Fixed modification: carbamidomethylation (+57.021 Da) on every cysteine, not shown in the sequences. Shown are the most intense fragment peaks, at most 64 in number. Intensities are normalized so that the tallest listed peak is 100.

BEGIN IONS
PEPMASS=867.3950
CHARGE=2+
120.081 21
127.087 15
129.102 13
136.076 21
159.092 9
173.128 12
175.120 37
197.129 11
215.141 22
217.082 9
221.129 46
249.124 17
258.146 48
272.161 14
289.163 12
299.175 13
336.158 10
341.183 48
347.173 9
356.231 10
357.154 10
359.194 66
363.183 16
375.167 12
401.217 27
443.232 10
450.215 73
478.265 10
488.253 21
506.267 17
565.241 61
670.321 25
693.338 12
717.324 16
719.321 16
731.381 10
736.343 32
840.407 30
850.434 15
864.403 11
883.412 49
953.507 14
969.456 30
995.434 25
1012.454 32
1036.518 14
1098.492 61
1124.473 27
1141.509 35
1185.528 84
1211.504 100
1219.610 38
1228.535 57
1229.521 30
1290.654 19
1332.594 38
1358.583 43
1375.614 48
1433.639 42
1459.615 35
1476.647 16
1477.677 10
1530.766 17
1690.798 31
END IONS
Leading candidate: SGITFSEEFK[+43.0058]DSGMR
Assignment confidence: highly likely, 90%
Elemental formula: C73H112N20O27S
Monoisotopic mass: 1732.7726 Da
Error: +1.6 ppm
Precursor neutral mass: 1732.775 Da
Peak annotations:
imm. F	120.081
y1	175.120
int(IT-H2O)	197.129
int(IT)	215.141
int(SE)	217.082
int(TF-CO)	221.129
int(TF)	249.124
b3	258.146
int(GIT)	272.161
int(TFS)	336.158
b4-H2O	341.183
b4	359.194
y3	363.183
y4	450.215
a5	478.265
b5-H2O	488.253
b5	506.267
y5	565.241
y6-NH3	719.321
y6	736.343
y7	883.412
y8-NH3	995.434
y8	1012.454
y9-NH3	1124.473
y9	1141.509
y10-NH3	1211.504
y10	1228.535
y11-NH3	1358.583
y12-NH3	1459.615
y12	1476.647

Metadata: Sample source (organism): Enterobacter cloacae. Experimental condition: strain: ATCC 23355; material: cell lysate; extract: streptavidin enrichment of click-labelled proteins. Protease: trypsin. MS/MS acquired on Q Exactive Plus. These are deconvoluted peaks, so an ion of higher charge, the precursor included, can appear at its 1+ m/z.